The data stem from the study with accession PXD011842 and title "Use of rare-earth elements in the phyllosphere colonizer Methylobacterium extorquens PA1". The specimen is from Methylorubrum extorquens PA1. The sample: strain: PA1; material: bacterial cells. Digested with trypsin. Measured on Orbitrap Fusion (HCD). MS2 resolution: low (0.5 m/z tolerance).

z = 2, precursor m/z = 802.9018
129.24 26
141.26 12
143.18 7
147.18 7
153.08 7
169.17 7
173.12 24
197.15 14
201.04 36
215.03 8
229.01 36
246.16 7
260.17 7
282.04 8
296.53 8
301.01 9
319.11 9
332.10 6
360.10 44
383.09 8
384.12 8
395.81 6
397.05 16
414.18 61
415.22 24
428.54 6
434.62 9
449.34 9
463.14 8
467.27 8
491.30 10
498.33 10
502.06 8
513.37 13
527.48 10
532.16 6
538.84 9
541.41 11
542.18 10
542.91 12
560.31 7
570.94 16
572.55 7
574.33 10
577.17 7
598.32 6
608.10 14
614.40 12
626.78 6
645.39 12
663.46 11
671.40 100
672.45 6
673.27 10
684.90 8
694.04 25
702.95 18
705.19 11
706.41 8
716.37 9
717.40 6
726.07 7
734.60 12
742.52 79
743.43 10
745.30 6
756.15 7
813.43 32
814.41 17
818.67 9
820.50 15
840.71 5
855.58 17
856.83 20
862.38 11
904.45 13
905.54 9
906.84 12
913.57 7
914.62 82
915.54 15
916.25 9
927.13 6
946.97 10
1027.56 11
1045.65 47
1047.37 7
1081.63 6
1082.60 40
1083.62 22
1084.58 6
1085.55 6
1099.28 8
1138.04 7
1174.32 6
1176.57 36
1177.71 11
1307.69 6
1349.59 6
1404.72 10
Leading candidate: SLPMMMTAAGTVPAAR
Confidence in the match: 0.99
Observed mass: 1603.789 Da
Peak identities:
ion	m/z
y2	246.16
y4	414.18
y5	513.37
y6	614.40
y7	671.40
y8	742.52
y9	813.43
y10	914.62
y11	1045.65
y12	1176.57
y13	1307.69
y14	1404.72
y14^2	702.95
b2	201.04
b5	560.31
y11-H2O	1027.56
b6-H2O	673.27
a2	173.12
a5	532.16
y7 M+1	672.45
y8 M+1	743.43
y9 M+1	814.41
y10 M+1	915.54
y12 M+1	1177.71